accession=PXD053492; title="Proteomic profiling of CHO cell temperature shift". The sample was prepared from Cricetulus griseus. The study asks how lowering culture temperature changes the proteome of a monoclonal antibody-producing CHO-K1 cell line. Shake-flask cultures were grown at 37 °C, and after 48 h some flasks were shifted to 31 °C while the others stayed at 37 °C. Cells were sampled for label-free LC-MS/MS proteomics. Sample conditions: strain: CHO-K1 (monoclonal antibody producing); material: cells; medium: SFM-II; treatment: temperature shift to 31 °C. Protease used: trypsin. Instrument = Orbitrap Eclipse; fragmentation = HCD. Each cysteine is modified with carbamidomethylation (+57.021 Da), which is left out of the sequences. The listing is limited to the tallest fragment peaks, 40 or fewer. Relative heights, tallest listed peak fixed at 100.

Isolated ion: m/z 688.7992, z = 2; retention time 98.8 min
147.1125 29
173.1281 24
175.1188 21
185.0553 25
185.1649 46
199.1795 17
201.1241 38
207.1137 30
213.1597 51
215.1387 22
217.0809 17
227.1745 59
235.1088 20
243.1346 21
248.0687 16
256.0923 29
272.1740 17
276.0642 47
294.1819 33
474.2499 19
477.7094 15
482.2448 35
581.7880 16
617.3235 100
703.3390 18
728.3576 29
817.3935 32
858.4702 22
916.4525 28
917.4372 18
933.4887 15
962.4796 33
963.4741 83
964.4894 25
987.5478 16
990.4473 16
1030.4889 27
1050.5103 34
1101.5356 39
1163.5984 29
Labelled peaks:
y1	147.11
a2	248.07
b2	276.06
y2	294.18
y5	703.34
y6	817.39
y7	916.45
y8	1030.49
y9	1101.54
Peptide call: DCANVNDFFFK, 0.99
Modifications: only the fixed ones
Monoisotopic mass: 1375.5867 Da
Precursor mass error: -2.1 ppm
Share of listed intensity explained: 22%
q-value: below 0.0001
Neutral mass: 1375.584 Da
Order not fixed by the main ion series: D1-C2, D7-F9